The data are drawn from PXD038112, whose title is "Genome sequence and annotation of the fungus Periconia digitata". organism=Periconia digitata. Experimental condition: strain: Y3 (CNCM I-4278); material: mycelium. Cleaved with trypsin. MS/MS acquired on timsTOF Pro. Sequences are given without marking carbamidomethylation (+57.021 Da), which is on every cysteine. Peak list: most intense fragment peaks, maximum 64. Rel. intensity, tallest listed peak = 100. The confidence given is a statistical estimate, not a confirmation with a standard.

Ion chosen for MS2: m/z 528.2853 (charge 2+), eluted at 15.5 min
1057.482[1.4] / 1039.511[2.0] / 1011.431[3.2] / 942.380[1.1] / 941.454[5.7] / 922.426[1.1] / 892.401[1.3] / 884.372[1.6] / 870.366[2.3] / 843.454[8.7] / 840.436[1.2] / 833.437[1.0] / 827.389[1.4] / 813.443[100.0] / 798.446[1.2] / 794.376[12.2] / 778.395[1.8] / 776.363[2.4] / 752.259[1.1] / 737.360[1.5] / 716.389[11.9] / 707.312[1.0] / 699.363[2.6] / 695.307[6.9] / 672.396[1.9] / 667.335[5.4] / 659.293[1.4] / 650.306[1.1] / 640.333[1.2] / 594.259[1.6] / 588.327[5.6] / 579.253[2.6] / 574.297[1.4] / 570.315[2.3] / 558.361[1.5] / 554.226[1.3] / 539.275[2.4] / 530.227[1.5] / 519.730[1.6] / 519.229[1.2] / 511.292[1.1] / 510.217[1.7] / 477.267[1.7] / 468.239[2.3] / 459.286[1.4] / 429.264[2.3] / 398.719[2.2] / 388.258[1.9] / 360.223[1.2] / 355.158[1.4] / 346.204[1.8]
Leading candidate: EIPQELAQK (prob. 99%)
Modified residues: none
Formula: C46H78N12O16
Precursor error: -9.3 ppm
Intensity explained: 60%
Cleavages seen: 5 of 8
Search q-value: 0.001
Protein: Isovaleryl-CoA dehydrogenase (PDIGIT_LOCUS2836, A0A9W4XFI0)
Position in protein: 64-72
Taxon: Periconia digitata
Fragment ions: [(346.204, "y3"), (355.158, "internal-PQE"), (459.286, "y4"), (468.239, "b4"), (539.275, "internal-PQELA"), (570.315, "y5-H2O"), (588.327, "y5"), (667.335, "internal-PQELAQ"), (699.363, "y6-NH3"), (716.389, "y6"), (813.443, "y7")]